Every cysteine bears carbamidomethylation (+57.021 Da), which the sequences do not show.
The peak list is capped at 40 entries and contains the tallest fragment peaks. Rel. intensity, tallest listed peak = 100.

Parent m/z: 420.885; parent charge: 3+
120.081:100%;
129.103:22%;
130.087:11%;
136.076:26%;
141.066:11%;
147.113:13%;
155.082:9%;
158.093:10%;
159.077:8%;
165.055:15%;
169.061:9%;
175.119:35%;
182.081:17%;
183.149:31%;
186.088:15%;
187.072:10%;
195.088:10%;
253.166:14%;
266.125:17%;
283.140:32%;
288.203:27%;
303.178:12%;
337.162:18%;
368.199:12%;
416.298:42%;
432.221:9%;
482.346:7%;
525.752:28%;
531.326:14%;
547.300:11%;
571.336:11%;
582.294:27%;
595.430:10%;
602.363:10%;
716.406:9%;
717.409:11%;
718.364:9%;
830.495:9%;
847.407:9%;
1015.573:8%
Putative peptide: PLGEEFREGAR - 0.99
Formula: C54H85N17O18 | Share of listed intensity explained: 40% | Protein match: Apolipoprotein A-I (APOA1, P15497) | Residues: 144-154 | Protein's organism: Bos taurus | Observed mass: 1259.633 Da | Peptide ends: one end was not made by the enzyme | Residues whose order the peaks leave open: G3-E5, F6-R7, G9-A10
Identified fragments:
y1 175.119
y3 303.178
y4 432.221
y6^2 368.199
y9^2 525.752
y10^2 582.294
y1-NH3 158.093
y6-NH3 718.364
y7-NH3 847.407
a2 183.149
imm F 120.081

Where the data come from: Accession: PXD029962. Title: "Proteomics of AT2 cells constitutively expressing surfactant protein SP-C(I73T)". The sample analysed here came from Mus musculus. Sample details: strain: C57BL/6J; material: isolated lung alveolar type 2 cells; genotype: Sftpc I73T knock-in (I73T/CreERT). The proteins underwent trypsin digestion. Spectra from Q Exactive HF, fragmentation method HCD.